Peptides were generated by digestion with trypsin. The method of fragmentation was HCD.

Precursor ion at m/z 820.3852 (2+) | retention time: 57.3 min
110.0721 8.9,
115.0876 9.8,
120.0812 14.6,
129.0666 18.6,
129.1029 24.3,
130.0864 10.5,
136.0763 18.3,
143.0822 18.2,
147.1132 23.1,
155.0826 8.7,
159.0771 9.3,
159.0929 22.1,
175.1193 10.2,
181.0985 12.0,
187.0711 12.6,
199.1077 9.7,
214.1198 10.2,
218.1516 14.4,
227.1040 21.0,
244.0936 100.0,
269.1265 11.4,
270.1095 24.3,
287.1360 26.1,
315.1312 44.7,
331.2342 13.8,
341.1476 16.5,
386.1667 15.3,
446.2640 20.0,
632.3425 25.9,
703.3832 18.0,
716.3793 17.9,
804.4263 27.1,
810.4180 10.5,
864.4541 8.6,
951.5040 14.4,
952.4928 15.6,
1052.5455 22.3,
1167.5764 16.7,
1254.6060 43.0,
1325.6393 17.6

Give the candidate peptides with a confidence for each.
AGDAASDTFTAWDLAK
ID confidence: firm

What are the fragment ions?
147.1132 is y1, 218.1516 is y2, 331.2342 is y3, 446.2640 is y4, 632.3425 is y5, 703.3832 is y6, 804.4263 is y7, 951.5040 is y8, 1052.5455 is y9, 1167.5764 is y10, 1254.6060 is y11, 1325.6393 is y12, 129.0666 is b2, 244.0936 is b3, 315.1312 is b4, 386.1667 is b5, 129.1029 is y1-18, 130.0864 is y1-17, 287.1360 is a4, 115.0876 is int AA-28, 143.0822 is int AA, 159.0771 is int AS, 187.0711 is int DA, 120.0812 is immonium F, 159.0929 is immonium W

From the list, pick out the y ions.
y1, y2, y3, y4, y5, y6, y7, y8, y9, y10, y11 and y12.

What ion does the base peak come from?
The peak at m/z 244.0936 is b3: the first 3 residues (AGD), charge 1+.

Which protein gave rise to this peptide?
Lipoxygenase (CFC21_032429, A0A9R1EZA0), residues 508 to 523 (not unique: other genes encoding it, 4).

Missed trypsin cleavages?
No.